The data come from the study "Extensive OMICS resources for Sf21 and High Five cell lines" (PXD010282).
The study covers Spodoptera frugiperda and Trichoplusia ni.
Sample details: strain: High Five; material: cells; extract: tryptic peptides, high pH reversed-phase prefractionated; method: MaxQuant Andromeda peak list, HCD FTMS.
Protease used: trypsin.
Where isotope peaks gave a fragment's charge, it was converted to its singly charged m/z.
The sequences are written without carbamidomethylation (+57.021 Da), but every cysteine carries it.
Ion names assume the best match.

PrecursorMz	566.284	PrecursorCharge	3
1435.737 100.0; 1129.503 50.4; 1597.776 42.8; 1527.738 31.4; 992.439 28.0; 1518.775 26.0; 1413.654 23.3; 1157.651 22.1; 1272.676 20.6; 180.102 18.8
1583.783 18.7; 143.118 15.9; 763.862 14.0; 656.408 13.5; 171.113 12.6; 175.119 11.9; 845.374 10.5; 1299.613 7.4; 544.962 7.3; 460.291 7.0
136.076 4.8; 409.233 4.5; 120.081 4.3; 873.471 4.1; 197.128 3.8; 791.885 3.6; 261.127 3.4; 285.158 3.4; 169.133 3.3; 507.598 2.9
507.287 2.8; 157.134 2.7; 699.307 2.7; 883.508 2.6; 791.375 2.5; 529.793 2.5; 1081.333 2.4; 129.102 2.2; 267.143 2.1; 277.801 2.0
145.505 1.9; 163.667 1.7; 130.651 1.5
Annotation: 175.119 y1, 409.233 y3, 845.374 y6, 992.439 y7, 1129.503 y8, 1299.613 y10, 1413.654 y11, 763.862 y12^2+, 1597.776 y13, 171.113 b2, 143.118 a2, 285.158 internal-LNG, 120.081 F immonium
Match: VALNGIHFCEFPHR
Confidence: 0.99
Intensity explained: 42% | Bonds covered: 9 of 13 | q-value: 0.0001 | Protein match: Galectin (LOC113507075, A0A7E5WXZ8) | Protein positions: 108-121 | Protein's organism: Trichoplusia ni | Neutral mass: 1695.830 Da | Order taken from the database: G5-I6, C9-F11, P12-H13